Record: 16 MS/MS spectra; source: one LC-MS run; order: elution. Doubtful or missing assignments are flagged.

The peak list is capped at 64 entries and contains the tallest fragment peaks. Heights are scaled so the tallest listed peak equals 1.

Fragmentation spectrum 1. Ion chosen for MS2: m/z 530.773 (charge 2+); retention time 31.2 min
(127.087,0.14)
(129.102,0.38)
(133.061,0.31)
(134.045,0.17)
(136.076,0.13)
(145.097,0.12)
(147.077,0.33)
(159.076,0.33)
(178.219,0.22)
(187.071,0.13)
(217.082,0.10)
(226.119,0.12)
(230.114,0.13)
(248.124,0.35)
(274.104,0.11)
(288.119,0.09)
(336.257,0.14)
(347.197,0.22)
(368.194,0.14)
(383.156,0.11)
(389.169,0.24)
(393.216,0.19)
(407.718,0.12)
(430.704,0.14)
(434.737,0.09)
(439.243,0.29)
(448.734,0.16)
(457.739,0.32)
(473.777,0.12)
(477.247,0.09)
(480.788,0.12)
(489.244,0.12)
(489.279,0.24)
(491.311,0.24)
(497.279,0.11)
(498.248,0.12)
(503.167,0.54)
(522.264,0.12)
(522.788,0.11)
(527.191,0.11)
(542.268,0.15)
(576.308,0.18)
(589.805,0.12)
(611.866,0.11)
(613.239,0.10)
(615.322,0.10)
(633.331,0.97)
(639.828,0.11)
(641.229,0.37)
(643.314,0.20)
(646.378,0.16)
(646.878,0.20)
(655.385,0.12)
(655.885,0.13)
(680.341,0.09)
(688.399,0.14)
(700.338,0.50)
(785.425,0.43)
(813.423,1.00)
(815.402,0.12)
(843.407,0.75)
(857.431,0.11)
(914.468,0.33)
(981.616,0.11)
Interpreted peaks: no ion series assigned
Candidate: unassigned
Observed mass: 1059.531 Da

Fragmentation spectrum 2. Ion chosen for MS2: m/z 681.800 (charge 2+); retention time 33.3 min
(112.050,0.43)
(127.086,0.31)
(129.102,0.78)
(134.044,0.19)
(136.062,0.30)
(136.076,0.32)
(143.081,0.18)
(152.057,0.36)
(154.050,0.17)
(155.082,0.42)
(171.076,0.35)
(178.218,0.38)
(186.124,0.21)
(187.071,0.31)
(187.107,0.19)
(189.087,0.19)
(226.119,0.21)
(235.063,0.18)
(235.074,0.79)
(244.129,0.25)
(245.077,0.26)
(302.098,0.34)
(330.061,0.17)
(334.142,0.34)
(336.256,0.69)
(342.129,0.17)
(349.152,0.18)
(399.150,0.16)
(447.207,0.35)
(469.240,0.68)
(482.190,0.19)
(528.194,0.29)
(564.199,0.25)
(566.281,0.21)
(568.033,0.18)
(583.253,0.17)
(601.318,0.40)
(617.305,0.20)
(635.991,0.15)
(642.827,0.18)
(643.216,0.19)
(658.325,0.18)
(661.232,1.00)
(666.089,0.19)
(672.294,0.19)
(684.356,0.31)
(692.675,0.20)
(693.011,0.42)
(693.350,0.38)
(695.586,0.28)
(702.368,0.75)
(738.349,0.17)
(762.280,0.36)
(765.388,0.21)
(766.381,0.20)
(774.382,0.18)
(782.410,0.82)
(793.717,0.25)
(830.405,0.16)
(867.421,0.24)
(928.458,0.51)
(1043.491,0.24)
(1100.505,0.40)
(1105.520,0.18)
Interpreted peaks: 134.044 is y1; 661.232 is y6; 762.280 is y7; 601.318 is b5; 702.368 is b6; 928.458 is b8; 1043.491 is b9; 1100.505 is b10; 245.077 is y2-H2O; 302.098 is y3-H2O; 643.216 is y6-H2O; 684.356 is b6-H2O; 342.129 is PED internal; 399.150 is PEDG internal; 528.194 is PEDGE internal
Candidate: KETEITPEDGED
Reliability: firm, 98%
PTMs: none
Formula: C55H87N13O27
Calculated mass: 1361.5834 Da
Backbone bonds with an ion: 6 of 11
Species: Homo sapiens
Observed mass: 1361.585 Da
Residues whose order the peaks leave open: K1-I5, P7-E8

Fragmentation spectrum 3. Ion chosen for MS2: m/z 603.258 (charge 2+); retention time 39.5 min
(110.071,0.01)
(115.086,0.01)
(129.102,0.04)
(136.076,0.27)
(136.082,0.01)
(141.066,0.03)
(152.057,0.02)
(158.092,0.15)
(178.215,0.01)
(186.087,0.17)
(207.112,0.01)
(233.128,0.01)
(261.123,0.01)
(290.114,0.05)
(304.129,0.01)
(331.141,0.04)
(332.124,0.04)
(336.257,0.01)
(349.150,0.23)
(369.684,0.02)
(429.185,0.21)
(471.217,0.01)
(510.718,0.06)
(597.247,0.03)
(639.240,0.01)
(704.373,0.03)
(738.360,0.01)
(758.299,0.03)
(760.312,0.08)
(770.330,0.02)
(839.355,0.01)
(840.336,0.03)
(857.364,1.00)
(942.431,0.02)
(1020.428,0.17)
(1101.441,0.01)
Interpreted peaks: no ion series assigned
Candidate: no peptide assigned
Observed mass: 1204.501 Da

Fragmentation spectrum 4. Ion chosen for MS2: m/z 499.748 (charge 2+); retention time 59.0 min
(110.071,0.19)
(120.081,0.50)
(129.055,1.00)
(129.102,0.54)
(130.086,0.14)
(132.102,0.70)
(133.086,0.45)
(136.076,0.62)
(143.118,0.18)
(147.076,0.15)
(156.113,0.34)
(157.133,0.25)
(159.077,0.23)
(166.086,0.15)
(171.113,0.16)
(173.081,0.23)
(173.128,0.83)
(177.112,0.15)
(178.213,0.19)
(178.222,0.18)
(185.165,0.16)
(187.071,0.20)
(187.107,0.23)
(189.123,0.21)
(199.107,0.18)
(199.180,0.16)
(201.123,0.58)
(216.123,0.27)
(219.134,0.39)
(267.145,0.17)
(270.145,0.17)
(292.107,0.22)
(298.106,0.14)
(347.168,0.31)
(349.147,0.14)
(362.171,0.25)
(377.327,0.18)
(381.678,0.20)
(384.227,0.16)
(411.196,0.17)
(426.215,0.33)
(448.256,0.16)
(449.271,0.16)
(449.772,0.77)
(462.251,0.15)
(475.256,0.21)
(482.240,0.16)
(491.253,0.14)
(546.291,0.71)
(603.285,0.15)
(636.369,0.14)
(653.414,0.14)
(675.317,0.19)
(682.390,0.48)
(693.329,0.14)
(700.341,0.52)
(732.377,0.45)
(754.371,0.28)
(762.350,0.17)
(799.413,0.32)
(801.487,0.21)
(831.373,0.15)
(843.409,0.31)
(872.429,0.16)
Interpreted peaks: 132.102 is y1; 219.134 is y2; 199.107 is b2; 362.171 is b3; 475.256 is b4; 546.291 is b5; 693.329 is b6; 201.123 is y2-H2O; 675.317 is b6-H2O; 762.350 is b7-H2O; 171.113 is a2; 136.076 is imm Y
Candidate: TPYIAM(+15.99)SSI
Reliability: firm, 99%
PTMs: oxidation on M6
Formula: C44H71N9O15S
Calculated mass: 997.4790 Da
Backbone bonds with an ion: 7 of 8
Species: Homo sapiens
Observed mass: 997.481 Da
Residues whose order the peaks leave open: T1-P2

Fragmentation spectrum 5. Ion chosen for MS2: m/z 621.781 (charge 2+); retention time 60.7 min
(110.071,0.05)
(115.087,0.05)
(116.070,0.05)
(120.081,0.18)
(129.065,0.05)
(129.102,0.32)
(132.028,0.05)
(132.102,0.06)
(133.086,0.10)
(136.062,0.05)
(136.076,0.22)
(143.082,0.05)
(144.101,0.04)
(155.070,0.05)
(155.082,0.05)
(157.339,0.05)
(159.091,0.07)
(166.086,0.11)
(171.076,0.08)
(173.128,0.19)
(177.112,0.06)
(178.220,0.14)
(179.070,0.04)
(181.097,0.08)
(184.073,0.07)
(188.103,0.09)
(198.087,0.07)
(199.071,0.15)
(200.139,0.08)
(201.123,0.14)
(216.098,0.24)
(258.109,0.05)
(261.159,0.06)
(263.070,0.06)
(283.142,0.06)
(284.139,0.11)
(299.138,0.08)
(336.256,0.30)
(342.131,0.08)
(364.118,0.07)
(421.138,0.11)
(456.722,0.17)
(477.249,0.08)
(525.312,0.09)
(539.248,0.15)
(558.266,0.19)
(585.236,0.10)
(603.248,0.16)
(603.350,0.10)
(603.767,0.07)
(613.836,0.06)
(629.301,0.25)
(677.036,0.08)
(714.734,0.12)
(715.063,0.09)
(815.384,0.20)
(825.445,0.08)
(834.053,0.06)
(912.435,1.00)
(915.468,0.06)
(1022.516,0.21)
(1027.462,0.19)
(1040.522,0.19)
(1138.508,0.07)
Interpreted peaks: no ion series assigned
Candidate: no confident match
Observed mass: 1241.547 Da

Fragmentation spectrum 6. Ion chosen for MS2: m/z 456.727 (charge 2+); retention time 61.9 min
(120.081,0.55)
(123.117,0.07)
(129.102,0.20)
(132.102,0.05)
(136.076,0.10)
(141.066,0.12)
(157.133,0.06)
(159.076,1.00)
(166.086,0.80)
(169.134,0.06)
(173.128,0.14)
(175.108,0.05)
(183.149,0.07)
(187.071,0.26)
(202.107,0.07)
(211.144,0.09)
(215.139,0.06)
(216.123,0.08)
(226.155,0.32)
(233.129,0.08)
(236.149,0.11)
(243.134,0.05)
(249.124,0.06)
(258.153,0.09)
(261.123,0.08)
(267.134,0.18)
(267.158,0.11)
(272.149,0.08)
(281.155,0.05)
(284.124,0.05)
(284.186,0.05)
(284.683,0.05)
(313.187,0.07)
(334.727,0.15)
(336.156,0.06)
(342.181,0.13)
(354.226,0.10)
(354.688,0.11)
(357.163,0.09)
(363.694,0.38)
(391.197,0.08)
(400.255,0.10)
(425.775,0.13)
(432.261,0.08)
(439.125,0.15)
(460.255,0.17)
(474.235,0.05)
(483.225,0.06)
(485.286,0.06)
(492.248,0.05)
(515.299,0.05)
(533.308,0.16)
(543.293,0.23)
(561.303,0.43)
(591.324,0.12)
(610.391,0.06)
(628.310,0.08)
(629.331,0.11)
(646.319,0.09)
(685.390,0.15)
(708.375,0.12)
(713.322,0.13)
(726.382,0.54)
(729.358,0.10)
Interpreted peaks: 166.086 is y1; 267.134 is y2; 629.331 is y5; 726.382 is y6; 363.694 is y6^2; 187.071 is b2; 284.124 is b3; 646.319 is b6; 249.124 is y2-H2O; 483.225 is y4-H2O; 708.375 is y6-H2O; 354.688 is y6-H2O^2; 628.310 is b6-H2O; 729.358 is b7-H2O; 159.076 is a2; 226.155 is PK internal; 313.187 is PKS internal; 336.156 is SFT internal; 460.255 is PKSF internal; 561.303 is PKSFT internal; 120.081 is imm F
Candidate: DAPKSFTF
Reliability: tentative, 60%
Competing matches: something unlisted [tentative, 40%]
Observed mass: 911.439 Da

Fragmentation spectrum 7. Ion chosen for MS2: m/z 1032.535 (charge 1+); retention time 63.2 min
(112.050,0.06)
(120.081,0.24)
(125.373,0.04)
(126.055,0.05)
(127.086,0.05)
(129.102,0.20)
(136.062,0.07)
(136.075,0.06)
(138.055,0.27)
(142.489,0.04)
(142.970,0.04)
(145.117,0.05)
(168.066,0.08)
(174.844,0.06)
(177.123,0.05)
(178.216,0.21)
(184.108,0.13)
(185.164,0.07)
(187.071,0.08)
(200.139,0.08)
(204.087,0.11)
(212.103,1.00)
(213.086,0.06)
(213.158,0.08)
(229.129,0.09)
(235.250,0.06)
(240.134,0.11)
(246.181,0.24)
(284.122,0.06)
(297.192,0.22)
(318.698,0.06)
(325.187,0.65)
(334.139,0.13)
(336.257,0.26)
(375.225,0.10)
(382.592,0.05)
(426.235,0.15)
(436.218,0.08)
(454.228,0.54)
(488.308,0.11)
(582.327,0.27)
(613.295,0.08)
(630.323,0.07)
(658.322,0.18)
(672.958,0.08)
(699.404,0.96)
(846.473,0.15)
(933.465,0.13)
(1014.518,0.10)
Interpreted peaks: 246.181 is y2; 375.225 is y3; 488.308 is y4; 699.404 is y6; 846.473 is y7; 187.071 is b2; 334.139 is b3; 658.322 is b6; 630.323 is a6; 1014.518 is precursor-H2O; 325.187 is PNI internal; 454.228 is PNIE internal; 582.327 is PNIEK internal; 120.081 is imm F
Candidate: DAFPNIEKV
Reliability: good, 85%
Competing matches: something unlisted [speculative, 15%]
PTMs: none
Formula: C47H73N11O15
Calculated mass: 1031.5288 Da
Backbone bonds with an ion: 5 of 8
Species: Homo sapiens
Observed mass: 1031.528 Da
Residues whose order the peaks leave open: D1-A2, P4-N5, K8-V9

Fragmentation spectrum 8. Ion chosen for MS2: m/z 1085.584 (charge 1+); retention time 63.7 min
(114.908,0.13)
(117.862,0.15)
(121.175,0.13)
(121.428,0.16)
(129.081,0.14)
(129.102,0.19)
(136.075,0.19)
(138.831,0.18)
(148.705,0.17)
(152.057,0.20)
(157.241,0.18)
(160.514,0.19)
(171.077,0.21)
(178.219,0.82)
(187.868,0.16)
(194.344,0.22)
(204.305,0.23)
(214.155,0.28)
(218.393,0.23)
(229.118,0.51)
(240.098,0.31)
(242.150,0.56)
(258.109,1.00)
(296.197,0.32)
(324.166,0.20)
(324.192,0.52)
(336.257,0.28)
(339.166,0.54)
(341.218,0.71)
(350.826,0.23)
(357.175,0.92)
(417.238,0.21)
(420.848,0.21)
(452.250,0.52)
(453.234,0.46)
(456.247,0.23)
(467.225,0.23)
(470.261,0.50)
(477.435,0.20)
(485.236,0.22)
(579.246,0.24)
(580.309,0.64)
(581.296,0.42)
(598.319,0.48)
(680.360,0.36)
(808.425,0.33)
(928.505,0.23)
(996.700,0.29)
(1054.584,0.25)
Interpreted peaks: 417.238 is y4; 229.118 is b2; 357.175 is b3; 470.261 is b4; 598.319 is b5; 580.309 is b5-H2O; 581.296 is b5-NH3; 242.150 is AAV internal
Candidate: DLQLQAAVEV
Reliability: good, 95%
PTMs: none
Formula: C47H80N12O17
Calculated mass: 1084.5764 Da
Backbone bonds with an ion: 5 of 9
Species: Homo sapiens
Observed mass: 1084.577 Da
Residues whose order the peaks leave open: D1-L2, A7-V10

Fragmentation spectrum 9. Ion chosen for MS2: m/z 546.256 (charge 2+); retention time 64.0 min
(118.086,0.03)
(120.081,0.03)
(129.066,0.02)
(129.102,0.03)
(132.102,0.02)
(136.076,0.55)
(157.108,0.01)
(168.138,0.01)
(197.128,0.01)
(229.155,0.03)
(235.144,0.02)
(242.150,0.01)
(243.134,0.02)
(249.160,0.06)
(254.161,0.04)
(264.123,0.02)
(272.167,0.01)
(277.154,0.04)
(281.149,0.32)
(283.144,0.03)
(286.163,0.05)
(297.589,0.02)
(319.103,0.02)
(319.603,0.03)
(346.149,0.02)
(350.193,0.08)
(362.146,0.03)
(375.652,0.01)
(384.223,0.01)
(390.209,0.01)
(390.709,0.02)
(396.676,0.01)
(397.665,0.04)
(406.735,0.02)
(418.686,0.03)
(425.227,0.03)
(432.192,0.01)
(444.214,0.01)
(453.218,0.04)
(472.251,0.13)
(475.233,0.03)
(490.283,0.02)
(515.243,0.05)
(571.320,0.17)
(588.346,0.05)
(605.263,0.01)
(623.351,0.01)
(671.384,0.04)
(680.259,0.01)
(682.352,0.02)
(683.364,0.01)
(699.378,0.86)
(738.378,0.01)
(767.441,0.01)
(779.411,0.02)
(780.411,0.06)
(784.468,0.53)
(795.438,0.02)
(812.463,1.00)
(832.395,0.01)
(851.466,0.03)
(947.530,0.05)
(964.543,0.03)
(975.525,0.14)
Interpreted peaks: no ion series assigned
Candidate: unknown
Observed mass: 1090.497 Da
Some peaks fit a peptide that may have been co-isolated: RLSDVQIYV/2 at m/z 546.81, with 118.086 is y1; 281.149 is y2; 472.251 is b4; 571.320 is b5; 699.378 is b6; 812.463 is b7; 975.525 is b8

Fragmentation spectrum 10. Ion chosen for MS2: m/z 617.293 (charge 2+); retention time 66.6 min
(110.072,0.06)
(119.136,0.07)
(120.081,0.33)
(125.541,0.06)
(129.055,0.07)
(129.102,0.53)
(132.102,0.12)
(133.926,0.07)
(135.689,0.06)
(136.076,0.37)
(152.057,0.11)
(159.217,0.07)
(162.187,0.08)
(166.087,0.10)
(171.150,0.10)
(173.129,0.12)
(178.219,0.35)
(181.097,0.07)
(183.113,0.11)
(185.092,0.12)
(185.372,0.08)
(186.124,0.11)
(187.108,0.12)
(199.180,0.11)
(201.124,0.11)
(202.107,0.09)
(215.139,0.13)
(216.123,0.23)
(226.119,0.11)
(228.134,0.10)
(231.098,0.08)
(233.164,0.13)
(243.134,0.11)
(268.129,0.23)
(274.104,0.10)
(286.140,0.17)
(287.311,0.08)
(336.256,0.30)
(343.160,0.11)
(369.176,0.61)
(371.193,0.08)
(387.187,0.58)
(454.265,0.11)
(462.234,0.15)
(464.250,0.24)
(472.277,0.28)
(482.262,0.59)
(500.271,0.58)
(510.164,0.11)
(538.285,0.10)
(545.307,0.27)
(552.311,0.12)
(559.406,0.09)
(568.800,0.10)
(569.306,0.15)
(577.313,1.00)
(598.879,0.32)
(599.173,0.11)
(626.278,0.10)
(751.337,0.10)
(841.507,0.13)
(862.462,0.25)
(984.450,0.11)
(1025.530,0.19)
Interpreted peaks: no ion series assigned
Candidate: unidentified
Observed mass: 1232.571 Da

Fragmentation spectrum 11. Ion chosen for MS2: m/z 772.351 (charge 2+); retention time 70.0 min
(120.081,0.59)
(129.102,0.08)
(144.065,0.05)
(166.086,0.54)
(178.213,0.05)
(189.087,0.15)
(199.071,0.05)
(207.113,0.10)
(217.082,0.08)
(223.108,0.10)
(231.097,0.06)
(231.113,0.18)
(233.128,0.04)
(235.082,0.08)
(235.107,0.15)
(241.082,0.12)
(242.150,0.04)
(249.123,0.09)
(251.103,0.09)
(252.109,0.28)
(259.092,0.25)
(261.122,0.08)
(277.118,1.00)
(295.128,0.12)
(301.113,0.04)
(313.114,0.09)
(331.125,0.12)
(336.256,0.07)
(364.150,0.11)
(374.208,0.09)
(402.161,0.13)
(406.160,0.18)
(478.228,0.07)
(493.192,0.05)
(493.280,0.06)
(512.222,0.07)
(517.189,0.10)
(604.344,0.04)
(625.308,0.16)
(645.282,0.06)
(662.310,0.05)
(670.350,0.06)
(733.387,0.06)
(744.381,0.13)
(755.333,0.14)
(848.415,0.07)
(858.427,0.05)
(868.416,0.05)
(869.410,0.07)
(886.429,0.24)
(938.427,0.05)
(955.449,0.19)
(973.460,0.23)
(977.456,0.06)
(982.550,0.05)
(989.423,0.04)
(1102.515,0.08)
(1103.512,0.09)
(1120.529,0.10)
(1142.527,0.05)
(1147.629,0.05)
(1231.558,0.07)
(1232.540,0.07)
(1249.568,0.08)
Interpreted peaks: 166.086 is y1; 295.128 is y2; 1142.527 is y9; 217.082 is b2; 331.125 is b3; 402.161 is b4; 517.189 is b5; 645.282 is b6; 886.429 is b8; 973.460 is b9; 1120.529 is b10; 1249.568 is b11; 277.118 is y2-H2O; 406.160 is y3-H2O; 199.071 is b2-H2O; 313.114 is b3-H2O; 755.333 is b7-H2O; 868.416 is b8-H2O; 955.449 is b9-H2O; 478.228 is b9-H2O^2; 1102.515 is b10-H2O; 1231.558 is b11-H2O; 1232.540 is b11-NH3; 189.087 is a2; 858.427 is a8; 207.113 is SF-CO internal; 231.097 is EE-CO internal; 235.107 is SF internal; 241.082 is EE-H2O internal; 242.150 is QL internal; 259.092 is EE internal; 301.113 is NAD internal; 364.150 is SFE internal; 493.192 is SFEE internal; 120.081 is imm F; 1103.512 is b10-H2O iso1
Candidate: DTNADKQLSFEEF
Reliability: firm, 99%
PTMs: none
Formula: C67H98N16O26
Calculated mass: 1542.6838 Da
Backbone bonds with an ion: 10 of 12
Species: Homo sapiens
Observed mass: 1542.687 Da
Residues whose order the peaks leave open: D1-T2, Q7-L8

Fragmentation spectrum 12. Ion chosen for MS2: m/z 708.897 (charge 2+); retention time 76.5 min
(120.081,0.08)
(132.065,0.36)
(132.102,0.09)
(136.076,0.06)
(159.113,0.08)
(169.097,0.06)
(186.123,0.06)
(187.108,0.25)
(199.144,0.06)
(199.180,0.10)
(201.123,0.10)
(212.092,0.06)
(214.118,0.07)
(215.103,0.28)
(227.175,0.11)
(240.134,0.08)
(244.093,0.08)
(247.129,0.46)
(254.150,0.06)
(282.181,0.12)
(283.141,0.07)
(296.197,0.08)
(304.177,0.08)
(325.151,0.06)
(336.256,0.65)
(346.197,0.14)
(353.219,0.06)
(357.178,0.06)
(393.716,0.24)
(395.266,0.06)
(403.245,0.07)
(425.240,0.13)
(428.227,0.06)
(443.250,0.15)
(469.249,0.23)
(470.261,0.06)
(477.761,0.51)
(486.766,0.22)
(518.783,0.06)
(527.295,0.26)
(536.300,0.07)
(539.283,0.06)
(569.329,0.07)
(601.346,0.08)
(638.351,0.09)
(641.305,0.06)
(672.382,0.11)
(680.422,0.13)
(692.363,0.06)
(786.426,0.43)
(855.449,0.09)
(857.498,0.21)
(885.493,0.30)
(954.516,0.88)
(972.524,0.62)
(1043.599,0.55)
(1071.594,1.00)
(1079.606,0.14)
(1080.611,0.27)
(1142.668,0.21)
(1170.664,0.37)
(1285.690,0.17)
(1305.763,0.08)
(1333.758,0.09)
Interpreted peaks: 132.102 is y1; 247.129 is y2; 346.197 is y3; 304.177 is b2; 403.245 is b3; 601.346 is b5; 672.382 is b6; 786.426 is b7; 393.716 is b7^2; 885.493 is b8; 443.250 is b8^2; 972.524 is b9; 486.766 is b9^2; 1071.594 is b10; 536.300 is b10^2; 1170.664 is b11; 1285.690 is b12; 954.516 is b9-H2O; 477.761 is b9-H2O^2; 527.295 is b10-H2O^2; 857.498 is a8; 1043.599 is a10; 1142.668 is a11; 159.113 is VS-CO internal; 169.097 is VS-H2O internal; 186.123 is NV-CO internal; 187.108 is VS internal; 199.144 is VV internal; 214.118 is NV internal; 215.103 is VD internal; 120.081 is imm F
Candidate: FRVPTANVSVVDL
Reliability: firm, 99%
PTMs: none
Formula: C64H105N17O19
Calculated mass: 1415.7773 Da
Backbone bonds with an ion: 10 of 12
Species: Homo sapiens
Observed mass: 1415.779 Da
Residues whose order the peaks leave open: F1-R2, P4-T5

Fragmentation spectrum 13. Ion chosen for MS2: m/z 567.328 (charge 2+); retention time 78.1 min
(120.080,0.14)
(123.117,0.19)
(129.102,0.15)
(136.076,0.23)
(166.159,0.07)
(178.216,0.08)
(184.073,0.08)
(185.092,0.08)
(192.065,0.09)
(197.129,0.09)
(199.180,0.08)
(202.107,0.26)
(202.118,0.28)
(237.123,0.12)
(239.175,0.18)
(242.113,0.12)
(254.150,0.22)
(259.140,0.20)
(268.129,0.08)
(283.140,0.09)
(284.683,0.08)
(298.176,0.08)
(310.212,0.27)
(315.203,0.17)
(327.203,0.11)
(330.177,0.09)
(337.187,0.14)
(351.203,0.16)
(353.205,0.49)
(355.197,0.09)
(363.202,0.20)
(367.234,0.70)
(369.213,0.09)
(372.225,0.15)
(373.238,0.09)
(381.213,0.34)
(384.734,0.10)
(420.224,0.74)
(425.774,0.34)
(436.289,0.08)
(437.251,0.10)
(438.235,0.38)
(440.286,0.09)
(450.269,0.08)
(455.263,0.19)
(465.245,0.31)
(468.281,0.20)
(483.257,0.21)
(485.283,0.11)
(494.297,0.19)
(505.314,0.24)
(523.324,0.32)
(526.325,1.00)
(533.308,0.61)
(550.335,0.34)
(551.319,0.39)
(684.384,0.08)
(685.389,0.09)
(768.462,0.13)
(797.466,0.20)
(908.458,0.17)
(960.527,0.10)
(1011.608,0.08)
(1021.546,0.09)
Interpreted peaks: no ion series assigned
Candidate: no peptide assigned
Observed mass: 1132.641 Da
Some peaks fit a peptide that may have been co-isolated: ILDRWIYGV/2 at m/z 567.82, with 684.384 is b5; 797.466 is b6; 908.458 is y7; 960.527 is b7; 1021.546 is y8

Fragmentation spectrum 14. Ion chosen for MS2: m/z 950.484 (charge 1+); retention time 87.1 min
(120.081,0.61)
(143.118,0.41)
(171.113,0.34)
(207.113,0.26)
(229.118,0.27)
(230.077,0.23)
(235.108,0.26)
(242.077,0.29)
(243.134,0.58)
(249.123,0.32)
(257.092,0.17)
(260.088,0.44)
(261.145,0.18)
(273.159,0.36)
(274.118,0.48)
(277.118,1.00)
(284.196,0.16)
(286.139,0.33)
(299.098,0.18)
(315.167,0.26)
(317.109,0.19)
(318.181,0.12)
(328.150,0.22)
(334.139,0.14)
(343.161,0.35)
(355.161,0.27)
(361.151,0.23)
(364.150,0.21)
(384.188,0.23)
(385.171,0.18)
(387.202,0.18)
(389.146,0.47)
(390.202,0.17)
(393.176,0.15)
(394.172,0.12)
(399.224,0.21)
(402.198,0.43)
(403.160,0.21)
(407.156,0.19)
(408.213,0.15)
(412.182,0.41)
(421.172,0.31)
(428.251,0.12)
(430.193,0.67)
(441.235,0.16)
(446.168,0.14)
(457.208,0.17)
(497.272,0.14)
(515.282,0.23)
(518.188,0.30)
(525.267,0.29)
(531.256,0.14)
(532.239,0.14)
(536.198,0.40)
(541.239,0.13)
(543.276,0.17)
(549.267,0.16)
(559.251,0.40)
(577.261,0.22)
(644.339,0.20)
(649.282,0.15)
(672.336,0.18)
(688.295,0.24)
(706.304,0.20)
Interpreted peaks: 261.145 is y2; 408.213 is y3; 171.113 is b2; 284.196 is b3; 399.224 is b4; 543.276 is b6; 243.134 is y2-H2O; 390.202 is y3-H2O; 649.282 is y6-H2O; 525.267 is b6-H2O; 672.336 is b7-H2O; 143.118 is a2; 515.282 is a6; 120.081 is imm F
Candidate: GLIDGSFEI
Reliability: good, 90%
PTMs: none
Formula: C43H67N9O15
Calculated mass: 949.4757 Da
Backbone bonds with an ion: 5 of 8
Observed mass: 949.477 Da
Residues whose order the peaks leave open: G1-L2, G5-S6, E8-I9

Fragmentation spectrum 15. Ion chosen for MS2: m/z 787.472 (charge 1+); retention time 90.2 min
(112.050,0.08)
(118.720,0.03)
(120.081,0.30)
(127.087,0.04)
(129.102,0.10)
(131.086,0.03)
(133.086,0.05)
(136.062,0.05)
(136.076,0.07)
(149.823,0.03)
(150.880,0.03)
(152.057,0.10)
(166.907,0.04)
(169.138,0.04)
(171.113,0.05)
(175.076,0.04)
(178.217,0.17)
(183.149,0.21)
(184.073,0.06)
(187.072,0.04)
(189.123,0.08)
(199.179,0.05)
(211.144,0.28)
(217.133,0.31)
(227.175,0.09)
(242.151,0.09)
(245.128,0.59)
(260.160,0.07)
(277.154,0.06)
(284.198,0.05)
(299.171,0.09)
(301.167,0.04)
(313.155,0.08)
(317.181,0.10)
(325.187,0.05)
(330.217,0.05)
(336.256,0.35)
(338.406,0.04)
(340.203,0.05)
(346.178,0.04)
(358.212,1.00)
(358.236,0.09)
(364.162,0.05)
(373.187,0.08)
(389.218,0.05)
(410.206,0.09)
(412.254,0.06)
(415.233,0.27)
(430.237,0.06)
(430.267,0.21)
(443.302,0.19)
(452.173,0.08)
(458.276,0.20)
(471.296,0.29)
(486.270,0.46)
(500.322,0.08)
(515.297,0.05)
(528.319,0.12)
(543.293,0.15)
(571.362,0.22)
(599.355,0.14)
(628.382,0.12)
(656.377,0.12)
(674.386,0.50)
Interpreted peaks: 189.123 is y2; 260.160 is y3; 317.181 is y4; 430.267 is y5; 674.386 is y7; 211.144 is b2; 358.212 is b3; 471.296 is b4; 528.319 is b5; 599.355 is b6; 656.377 is b7; 171.113 is y2-H2O; 242.151 is y3-H2O; 299.171 is y4-H2O; 183.149 is a2; 330.217 is a3; 443.302 is a4; 500.322 is a5; 571.362 is a6; 628.382 is a7; 389.218 is FLGA internal; 415.233 is PFLG internal; 486.270 is PFLGA internal; 543.293 is PFLGAG internal; 120.081 is imm F
Candidate: IPFLGAGI
Reliability: firm, 98%
PTMs: none
Formula: C39H62N8O9
Calculated mass: 786.4640 Da
Backbone bonds with an ion: 7 of 7
Species: Homo sapiens
Observed mass: 786.465 Da
Residues whose order the peaks leave open: none

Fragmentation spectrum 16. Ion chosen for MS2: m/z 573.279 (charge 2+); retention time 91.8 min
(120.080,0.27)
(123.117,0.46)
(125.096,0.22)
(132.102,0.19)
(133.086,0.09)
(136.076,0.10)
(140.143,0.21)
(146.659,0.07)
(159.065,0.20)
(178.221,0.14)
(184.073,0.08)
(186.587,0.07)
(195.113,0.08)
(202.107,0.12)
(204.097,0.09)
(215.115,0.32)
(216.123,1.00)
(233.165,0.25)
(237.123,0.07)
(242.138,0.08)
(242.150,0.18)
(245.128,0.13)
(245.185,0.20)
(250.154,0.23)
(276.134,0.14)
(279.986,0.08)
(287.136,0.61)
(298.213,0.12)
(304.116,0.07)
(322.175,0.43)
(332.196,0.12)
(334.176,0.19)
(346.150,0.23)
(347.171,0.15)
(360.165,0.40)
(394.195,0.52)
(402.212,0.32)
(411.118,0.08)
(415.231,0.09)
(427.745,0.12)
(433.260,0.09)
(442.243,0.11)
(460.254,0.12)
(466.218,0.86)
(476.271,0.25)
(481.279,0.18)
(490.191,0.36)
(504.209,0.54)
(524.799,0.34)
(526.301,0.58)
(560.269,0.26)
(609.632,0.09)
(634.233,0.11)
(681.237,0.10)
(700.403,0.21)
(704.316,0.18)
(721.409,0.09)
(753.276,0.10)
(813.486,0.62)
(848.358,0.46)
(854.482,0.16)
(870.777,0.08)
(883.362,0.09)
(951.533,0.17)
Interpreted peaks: no ion series assigned
Candidate: unidentified
Observed mass: 1144.543 Da

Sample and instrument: The sample was obtained from Homo sapiens. The sample: extract: HLA-I bound peptides (immunoprecipitation). Data were acquired on peptides that had not been treated with a protease. Setup: Orbitrap Fusion Lumos, HCD.